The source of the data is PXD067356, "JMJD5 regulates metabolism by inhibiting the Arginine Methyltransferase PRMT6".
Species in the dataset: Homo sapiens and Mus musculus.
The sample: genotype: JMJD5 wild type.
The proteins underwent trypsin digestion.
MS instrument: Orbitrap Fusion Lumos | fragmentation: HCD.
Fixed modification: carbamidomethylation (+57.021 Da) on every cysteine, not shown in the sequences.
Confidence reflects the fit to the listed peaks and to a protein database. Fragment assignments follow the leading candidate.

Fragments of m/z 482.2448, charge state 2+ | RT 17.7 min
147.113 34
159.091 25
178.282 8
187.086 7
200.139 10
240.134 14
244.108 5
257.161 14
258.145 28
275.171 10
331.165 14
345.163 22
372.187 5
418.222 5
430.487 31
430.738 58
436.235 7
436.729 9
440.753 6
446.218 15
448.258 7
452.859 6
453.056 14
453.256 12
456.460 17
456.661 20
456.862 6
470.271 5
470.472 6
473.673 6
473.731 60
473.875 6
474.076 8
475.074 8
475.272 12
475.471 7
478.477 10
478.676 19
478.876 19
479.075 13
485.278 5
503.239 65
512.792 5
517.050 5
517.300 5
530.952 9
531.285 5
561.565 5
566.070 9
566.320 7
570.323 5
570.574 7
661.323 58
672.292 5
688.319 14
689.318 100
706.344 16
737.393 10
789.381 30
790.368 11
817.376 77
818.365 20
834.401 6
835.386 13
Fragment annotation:
y1	147.113
y2	275.171
b4	446.218
b5	503.239
b6	689.318
b6 2+	345.163
b7	817.376
y2-H2O	257.161
y2-NH3	258.145
b6-NH3	672.292
a4	418.222
a6	661.323
a7	789.381
precursor-NH3 2+	473.731
internal-GW	244.108
Imm-W	159.091
Leading candidate: RGTMGWQK (95%)
PTMs: none
Elemental formula: C41H66N14O11S
Calculated monoisotopic mass: 962.4756 Da
Bonds covered: 4 of 7
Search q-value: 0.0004
From protein: AF4/FMR2 family member 3 (AFF3, P51826)
Location: 143-150
Species: Homo sapiens
Stretches of unproven order: R1-M4